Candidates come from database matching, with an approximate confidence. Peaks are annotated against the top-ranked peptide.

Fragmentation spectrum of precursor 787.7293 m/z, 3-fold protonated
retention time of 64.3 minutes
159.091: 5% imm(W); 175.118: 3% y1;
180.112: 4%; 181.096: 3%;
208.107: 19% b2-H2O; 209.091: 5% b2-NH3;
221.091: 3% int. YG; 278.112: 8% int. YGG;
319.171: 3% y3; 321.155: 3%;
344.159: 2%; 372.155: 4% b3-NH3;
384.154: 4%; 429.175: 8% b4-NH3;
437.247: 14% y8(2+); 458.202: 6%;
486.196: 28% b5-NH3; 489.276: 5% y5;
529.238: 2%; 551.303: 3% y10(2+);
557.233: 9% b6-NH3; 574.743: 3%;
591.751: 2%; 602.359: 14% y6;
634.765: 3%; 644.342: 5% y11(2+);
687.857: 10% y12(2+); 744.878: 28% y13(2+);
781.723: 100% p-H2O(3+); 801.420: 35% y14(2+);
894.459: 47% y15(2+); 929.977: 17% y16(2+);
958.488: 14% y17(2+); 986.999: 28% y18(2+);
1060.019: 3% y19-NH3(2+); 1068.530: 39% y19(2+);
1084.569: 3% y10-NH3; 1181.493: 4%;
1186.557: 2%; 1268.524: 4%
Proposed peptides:
1) QPYGGAWLNSWLDRDLGISGR: confident
Chemical formula: C106H157N31O31 | Monoisotopic mass: 2360.1662 Da | Precursor error: -0.0 ppm | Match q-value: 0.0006 | Source protein: Probable M18 family aminopeptidase 2 (apeB, I7FLC6) | Protein's organism: Mycolicibacterium smegmatis | Measured neutral mass: 2360.166 Da

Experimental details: This one is from Mycolicibacterium smegmatis. The sample: material: cells; genotype: ApeB-FLAG; treatment: anhydrotetracycline induction; dose: 10 ng/mL anhydrotetracycline; time: stationary phase (24 h); medium: Middlebrook 7H9 with 0.2% glycerol and 0.05% Tween 80; extract: anti-FLAG immunoprecipitation eluate. The peptides come from proteins digested with trypsin. Instrument used: Orbitrap Fusion Lumos. Fragmentation used: HCD.